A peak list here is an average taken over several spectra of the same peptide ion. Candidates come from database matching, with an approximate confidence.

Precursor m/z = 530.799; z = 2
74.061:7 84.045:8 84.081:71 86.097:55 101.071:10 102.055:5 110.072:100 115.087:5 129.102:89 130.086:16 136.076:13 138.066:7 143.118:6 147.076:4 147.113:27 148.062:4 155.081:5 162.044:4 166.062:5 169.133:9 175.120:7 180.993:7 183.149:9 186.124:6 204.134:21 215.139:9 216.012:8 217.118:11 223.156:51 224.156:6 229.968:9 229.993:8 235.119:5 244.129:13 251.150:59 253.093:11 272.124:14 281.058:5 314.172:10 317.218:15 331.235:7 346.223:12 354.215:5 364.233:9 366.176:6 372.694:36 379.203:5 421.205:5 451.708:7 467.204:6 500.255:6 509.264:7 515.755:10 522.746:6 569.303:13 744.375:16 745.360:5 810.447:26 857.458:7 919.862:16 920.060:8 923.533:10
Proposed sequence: HLLQHDLGK
Certainty: 0.99
Other possibilities: none
Modified residues: none
Monoisotopic mass: 1059.5825 Da
Backbone bonds with an ion: 7 of 8
Fragment assignments:
- y1, 147.11
- y2, 204.13
- y3, 317.22
- y5, 569.30
- y7, 810.45
- y8, 923.53
- b2, 251.15
- b3, 364.23
- b6, 744.38
- b6(2+), 372.69
- b7, 857.46
- y1-18, 129.10
- y1-17, 130.09
- y2-18, 186.12
- b3-18, 346.22
- a2, 223.16
- internal-HD, 253.09
- internal-HDL, 366.18
- internal-LQH, 379.20
- immonium Q-17, 84.05
- immonium K-17, 84.08
- immonium L/I, 86.10
- immonium Q, 101.07
- immonium H, 110.07
- a2 13C, 224.16

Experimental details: Taxon: Escherichia coli. The peptide ions were fragmented by HCD.